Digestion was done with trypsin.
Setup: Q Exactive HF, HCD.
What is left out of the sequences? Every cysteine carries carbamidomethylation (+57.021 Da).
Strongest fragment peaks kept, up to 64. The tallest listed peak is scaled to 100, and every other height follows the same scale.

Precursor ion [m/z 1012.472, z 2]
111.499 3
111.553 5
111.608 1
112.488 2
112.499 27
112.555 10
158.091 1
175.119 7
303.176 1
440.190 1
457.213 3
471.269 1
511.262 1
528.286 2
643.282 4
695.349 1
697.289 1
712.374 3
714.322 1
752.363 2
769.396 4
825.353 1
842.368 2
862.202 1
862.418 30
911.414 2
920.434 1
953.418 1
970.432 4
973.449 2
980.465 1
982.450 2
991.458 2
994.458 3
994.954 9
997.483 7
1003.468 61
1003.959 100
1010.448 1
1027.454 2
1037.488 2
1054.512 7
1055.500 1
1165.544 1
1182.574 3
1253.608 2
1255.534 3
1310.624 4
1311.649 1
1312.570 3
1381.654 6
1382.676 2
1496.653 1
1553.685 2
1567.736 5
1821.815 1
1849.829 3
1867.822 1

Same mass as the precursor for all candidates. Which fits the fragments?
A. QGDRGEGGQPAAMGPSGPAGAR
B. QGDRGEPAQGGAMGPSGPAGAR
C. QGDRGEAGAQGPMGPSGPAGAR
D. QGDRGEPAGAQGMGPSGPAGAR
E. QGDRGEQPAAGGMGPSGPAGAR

Chosen: C (QGDRGEAGAQGPMGPSGPAGAR).

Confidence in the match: 0.99
Peak identities: a2 = 158.091, y1 = 175.119, y3 = 303.176, b4-NH3 = 440.190, b4 = 457.213, y5 = 471.269, y6-NH3 = 511.262, y6 = 528.286, b6 = 643.282, y8-NH3 = 695.349, b7-NH3 = 697.289, y8 = 712.374, b7 = 714.322, y9-NH3 = 752.363, y9 = 769.396, b9-NH3 = 825.353, b9 = 842.368, y19^2 = 862.418, y20-NH3^2 = 911.414, b10-NH3 = 953.418, b10 = 970.432, y11-NH3 = 980.465, y11 = 997.483, p-H2O^2 = 1003.468, p-NH3^2 = 1003.959, b11 = 1027.454, y12-NH3 = 1037.488, y12 = 1054.512, y13-NH3 = 1165.544, y13 = 1182.574, y14 = 1253.608, b13 = 1255.534, y15 = 1310.624, b14 = 1312.570, y16 = 1381.654, b16 = 1496.653, b17 = 1553.685, y18 = 1567.736, y20-NH3 = 1821.815, b21 = 1849.829